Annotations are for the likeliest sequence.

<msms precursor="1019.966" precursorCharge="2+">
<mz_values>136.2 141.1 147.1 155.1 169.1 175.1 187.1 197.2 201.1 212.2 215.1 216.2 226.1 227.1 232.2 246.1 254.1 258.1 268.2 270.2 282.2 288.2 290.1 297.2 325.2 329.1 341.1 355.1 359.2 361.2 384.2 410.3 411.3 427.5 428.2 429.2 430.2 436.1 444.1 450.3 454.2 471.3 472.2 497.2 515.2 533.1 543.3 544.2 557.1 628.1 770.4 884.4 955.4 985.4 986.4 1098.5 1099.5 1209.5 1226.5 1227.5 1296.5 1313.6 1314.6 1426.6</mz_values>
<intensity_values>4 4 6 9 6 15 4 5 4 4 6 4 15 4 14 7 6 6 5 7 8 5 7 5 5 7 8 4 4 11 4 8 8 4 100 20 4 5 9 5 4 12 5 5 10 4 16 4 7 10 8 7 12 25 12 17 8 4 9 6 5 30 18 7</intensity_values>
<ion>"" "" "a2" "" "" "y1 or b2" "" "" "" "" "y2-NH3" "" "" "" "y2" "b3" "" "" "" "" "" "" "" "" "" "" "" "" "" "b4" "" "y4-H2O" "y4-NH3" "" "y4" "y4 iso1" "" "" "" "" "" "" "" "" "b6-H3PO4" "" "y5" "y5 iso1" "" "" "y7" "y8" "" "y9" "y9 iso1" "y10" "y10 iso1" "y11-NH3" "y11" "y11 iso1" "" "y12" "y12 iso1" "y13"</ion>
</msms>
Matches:
1) ACADAT[Phospho]LSQITNNIDPVGR (95%)
Mods: phosphorylation on T6; Formula: C80H136N25O33PS; Calculated monoisotopic mass: 2037.9191 Da; Matched intensity: 61%; From protein: Guanine nucleotide-binding protein G(I)/G(S)/G(T) subunit beta-1 (Gnb1, P62874); Residues: 24-42

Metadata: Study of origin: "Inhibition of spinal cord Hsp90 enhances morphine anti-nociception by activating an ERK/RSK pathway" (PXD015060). Sample organism: Mus musculus. Sample conditions: material: spinal cord lysate; extract: SDS-PAGE gel slice, in-gel trypsin digest. Instrument = Orbitrap Fusion Lumos. The fragment scans are low resolution (about ±0.5 m/z).